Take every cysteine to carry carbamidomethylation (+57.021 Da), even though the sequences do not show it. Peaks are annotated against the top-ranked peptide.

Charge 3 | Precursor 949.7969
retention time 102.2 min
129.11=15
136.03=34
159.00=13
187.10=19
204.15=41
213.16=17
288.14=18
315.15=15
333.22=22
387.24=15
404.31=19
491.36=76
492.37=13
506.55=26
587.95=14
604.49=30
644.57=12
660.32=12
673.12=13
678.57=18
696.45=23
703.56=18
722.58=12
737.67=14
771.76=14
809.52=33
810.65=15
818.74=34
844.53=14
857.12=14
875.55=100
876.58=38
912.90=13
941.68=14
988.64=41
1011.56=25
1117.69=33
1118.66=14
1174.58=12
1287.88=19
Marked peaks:
y2	204.15
y3	333.22
y4	404.31
y5	491.36
y6	604.49
y7	703.56
y9	875.55
y10	988.64
y11	1117.69
b6	696.45
b7	809.52
b9	1011.56
b9++	506.55
b10	1174.58
b10++	587.95
b11++	644.57
b12++	673.12
b13++	737.67
y1-H2O	129.11
y4-NH3	387.24
b16-H2O++	857.12
Y immonium	136.03
y5 isotope	492.37
b7 isotope	810.65
y9 isotope	876.58
y11 isotope	1118.66
Ranked matches:
* AHNEMLLSDYLGETGVEIGDVISAEGK (prob. 99%)
PTMs: none; Monoisotopic mass: 2846.3644 Da; Error: +1.6 ppm; Intensity explained: 75%; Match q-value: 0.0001; Neutral mass: 2846.369 Da; Residues the ladder does not order: A1-L6, S8-D9, T14-V16, G19-D20, G26-K27

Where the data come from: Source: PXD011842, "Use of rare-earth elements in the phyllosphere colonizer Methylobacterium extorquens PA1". Organism(s): Methylorubrum extorquens PA1. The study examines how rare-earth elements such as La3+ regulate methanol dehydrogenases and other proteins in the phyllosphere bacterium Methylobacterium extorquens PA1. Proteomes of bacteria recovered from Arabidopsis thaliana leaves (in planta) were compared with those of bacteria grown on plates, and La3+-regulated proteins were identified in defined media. Sample details: strain: PA1; material: bacterial cells. Enzymatic digestion was performed using trypsin. Acquisition details: instrument Orbitrap Fusion, fragmentation HCD. Expect fragment mass errors of up to 0.5 m/z.